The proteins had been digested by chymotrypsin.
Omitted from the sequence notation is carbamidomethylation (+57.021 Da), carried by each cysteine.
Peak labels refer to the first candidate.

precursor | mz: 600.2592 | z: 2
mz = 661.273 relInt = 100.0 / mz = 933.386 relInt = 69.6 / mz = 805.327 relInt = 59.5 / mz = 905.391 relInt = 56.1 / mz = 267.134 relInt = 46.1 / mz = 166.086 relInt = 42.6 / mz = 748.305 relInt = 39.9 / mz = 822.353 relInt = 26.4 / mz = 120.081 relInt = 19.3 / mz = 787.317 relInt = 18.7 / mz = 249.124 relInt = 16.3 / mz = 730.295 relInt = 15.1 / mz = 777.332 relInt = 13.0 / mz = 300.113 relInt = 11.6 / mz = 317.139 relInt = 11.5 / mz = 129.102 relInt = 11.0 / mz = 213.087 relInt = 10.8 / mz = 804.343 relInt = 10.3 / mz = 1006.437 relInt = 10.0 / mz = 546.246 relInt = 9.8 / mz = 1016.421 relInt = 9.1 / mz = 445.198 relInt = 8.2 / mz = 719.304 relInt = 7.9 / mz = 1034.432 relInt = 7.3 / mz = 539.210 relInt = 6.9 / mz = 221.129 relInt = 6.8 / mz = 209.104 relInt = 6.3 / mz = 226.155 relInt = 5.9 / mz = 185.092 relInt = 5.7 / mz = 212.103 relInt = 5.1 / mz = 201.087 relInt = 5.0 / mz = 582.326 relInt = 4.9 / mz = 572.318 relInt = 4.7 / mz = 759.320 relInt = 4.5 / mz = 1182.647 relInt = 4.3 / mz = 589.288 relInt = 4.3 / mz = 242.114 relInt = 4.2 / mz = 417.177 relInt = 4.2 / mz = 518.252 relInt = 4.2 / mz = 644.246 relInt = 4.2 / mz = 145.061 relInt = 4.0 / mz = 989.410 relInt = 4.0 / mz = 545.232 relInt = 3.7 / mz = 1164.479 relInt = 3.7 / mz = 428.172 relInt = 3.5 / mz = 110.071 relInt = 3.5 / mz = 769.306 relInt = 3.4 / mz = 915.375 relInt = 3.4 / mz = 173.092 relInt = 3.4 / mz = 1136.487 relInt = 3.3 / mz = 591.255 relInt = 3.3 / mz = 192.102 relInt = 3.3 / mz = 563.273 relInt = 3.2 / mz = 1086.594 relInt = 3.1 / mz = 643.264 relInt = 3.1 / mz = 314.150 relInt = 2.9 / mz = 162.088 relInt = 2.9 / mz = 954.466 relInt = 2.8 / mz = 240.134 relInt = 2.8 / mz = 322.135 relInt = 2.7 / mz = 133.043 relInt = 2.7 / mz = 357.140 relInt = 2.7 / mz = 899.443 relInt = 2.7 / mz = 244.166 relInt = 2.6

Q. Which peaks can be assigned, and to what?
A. 166.086 is y1 +F, 267.134 is y2 +T, 317.139 is b2 +CR, 445.198 is b3 +Q, 546.246 is b4 +T, 661.273 is b5 +D, 748.305 is b6 +S, 805.327 is b7 +G, 933.386 is b8 +Q, 1034.432 is b9 +T, 249.124 is y2-H2O, 300.113 is b2-NH3, 428.172 is b3-NH3, 643.264 is b5-H2O, 644.246 is b5-NH3, 322.135 is b5-H2O(2+), 730.295 is b6-H2O, 787.317 is b7-H2O, 915.375 is b8-H2O, 1016.421 is b9-H2O, 133.043 is a1, 518.252 is a4, 777.332 is a7, 905.391 is a8, 1006.437 is a9, 591.255 is p-H2O(2+), 145.061 is int SG, 120.081 is imm. F

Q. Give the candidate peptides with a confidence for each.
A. CRQTDSGQTF
Chance of being right: 99%
Could also be: none close

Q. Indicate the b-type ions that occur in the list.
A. b2, b3, b4, b5, b6, b7, b8 and b9.

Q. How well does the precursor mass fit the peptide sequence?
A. Theory gives m/z 600.2591; the error is then +0.1 ppm.